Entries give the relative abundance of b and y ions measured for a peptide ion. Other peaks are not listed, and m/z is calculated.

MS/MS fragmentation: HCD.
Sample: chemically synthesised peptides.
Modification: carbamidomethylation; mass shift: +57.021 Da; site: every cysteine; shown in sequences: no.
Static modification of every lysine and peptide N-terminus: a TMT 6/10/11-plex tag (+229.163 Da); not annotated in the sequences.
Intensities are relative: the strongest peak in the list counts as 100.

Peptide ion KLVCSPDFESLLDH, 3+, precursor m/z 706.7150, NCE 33
156.077	100	y1+
271.104	60	y2+
294.218	5	b1++
350.760	11	b2++
384.188	16	y3+
400.294	17	b3++
480.309	15	b4++
497.272	3	y4+
523.825	19	b5++
536.751	1	y9++
584.304	5	y5+
587.428	4	b1+
629.865	57	b7++
700.512	2	b2+
703.399	18	b8++
767.921	36	b9++
799.581	3	b3+
811.437	41	b10++
860.415	2	y7+
867.979	10	b11++
924.521	4	b12++
959.611	2	b4+
982.034	18	b13++
1046.643	3	b5+
1072.495	2	y9+
1258.723	1	b7+

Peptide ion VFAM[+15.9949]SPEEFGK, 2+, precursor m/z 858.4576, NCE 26
329.239	100	b1+
376.276	18	y1+
433.297	30	y2+
468.255	4	y6++
476.307	47	b2+
511.771	1	y7++
547.344	50	b3+
580.366	36	y3+
585.289	2	y8++
694.380	30	b4+
709.408	23	y4+
781.412	41	b5+
838.451	4	y5+
935.504	84	y6+
1007.507	9	b7+
1022.536	47	y7+
1136.550	16	b8+
1169.571	16	y8+
1240.608	19	y9+
1283.618	9	b9+
1340.639	5	b10+
1387.677	41	y10+

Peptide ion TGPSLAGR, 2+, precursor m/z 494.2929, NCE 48
175.119	91	y1+
232.140	16	y2+
300.677	4	y6++
303.178	22	y3+
331.218	54	b1+
388.239	67	b2+
416.262	10	y4+
503.294	13	y5+
572.324	100	b4+
600.346	12	y6+
685.408	20	b5+

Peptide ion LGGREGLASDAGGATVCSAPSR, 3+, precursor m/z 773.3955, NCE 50
175.119	87	y1+
262.151	10	y2+
307.203	14	b4++
343.254	41	b1+
359.204	46	y3+
371.724	5	b5++
400.276	19	b2+
430.241	22	y4+
456.777	6	b7++
457.297	27	b3+
492.295	6	b8++
517.273	31	y5+
535.811	6	b9++
593.325	100	b10++
613.398	4	b4+
628.843	13	b11++
657.354	31	b12++
677.304	34	y6+
685.865	64	b13++
721.383	19	b14++
742.441	4	b5+
771.907	5	b15++
776.372	17	y7+
799.462	5	b6+
877.420	11	y8+
912.546	5	b7+
948.457	4	y9+
1005.478	5	y10+
1062.500	10	y11+
1072.534	4	b21++
1133.537	24	y12+
1185.642	23	b10+
1248.564	5	y13+
1335.596	7	y14+
1370.723	7	b13+
1406.633	4	y15+

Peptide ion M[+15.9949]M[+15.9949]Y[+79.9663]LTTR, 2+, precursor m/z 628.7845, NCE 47
175.119	100	y1+
276.167	38	y2+
377.214	19	y3+
490.298	10	y4+
524.241	6	b2+
733.328	15	y5+
767.271	2	b3+

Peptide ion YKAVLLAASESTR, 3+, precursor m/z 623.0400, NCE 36
175.119	67	y1+
276.167	10	y2+
363.199	13	y3+
375.749	8	b2++
393.234	5	b1+
411.268	34	b3++
460.802	51	b4++
517.344	47	b5++
559.314	100	y11++
573.886	29	b6++
579.273	8	y5+
609.405	29	b7++
644.923	17	b8++
650.310	16	y6+
688.439	5	b9++
721.348	19	y7+
737.943	5	y12++
834.432	21	y8+
847.000	11	b12++
920.597	5	b4+
947.516	12	y9+
1046.584	4	y10+
1117.621	4	y11+

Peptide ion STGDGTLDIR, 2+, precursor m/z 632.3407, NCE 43
175.119	37	y1+
288.203	100	y2+
317.202	7	b1+
403.230	1	y3+
418.250	3	b2+
475.271	2	b3+
590.298	11	b4+
647.320	4	b5+
674.383	5	y6+
748.367	5	b6+
976.478	3	b8+

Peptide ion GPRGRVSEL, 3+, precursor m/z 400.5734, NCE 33
132.102	100	y1+
261.145	2	y2+
270.676	34	b3++
287.192	41	b1+
299.187	14	b4++
302.177	7	y5++
377.238	14	b5++
426.772	5	b6++
457.264	11	y8++
470.288	9	b7++
534.809	7	b8++
660.367	18	y6+

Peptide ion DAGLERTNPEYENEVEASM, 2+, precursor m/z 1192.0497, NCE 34
150.058	8	y1+
237.090	13	y2+
308.127	2	y3+
345.197	34	b1+
416.234	8	b2+
437.170	2	y4+
473.256	7	b3+
586.340	7	b4+
592.317	3	b9++
656.838	29	b10++
715.382	10	b5+
738.370	12	b11++
802.891	25	b12++
859.913	41	b13++
871.484	4	b6+
924.434	100	b14++
972.531	2	b7+
973.968	31	b15++
1038.490	46	b16++
1074.008	14	b17++
1086.574	11	b8+
1117.524	5	b18++
1312.669	6	b10+
1604.775	2	b12+
1668.717	1	y14+
1718.818	2	b13+
1847.861	2	b14+

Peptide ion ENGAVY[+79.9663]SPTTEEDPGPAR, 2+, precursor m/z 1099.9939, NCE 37
175.119	4	y1+
343.209	2	y3+
359.213	6	b1+
473.256	4	b2+
497.283	100	y5+
530.277	5	b3+
601.314	11	b4+
612.310	1	y6+
700.383	9	b5+
741.353	1	y7+
943.412	4	b6+
1030.444	3	b7+
1169.543	2	y11+
1256.575	1	y12+
1702.705	3	b13+

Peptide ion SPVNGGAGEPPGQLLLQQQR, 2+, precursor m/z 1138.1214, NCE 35
175.119	11	y1+
303.178	4	y2+
317.202	51	b1+
414.255	3	b2+
431.236	5	y3+
513.323	16	b3+
559.295	10	y4+
627.366	14	b4+
639.370	8	y11++
672.379	10	y5+
684.388	7	b5+
741.409	11	b6+
785.463	10	y6+
812.446	11	b7+
869.468	14	b8+
898.547	5	y7+
980.024	3	y19++
998.510	63	b9+
1026.605	3	y8+
1083.627	5	y9+
1095.563	4	b10+
1180.680	14	y10+
1277.732	100	y11+
1377.696	3	b13+
1463.797	12	y13+
1490.780	3	b14+
1534.834	4	y14+
1591.855	5	y15+
1603.864	1	b15+
1648.877	8	y16+
1762.919	8	y17+
1959.041	8	y19+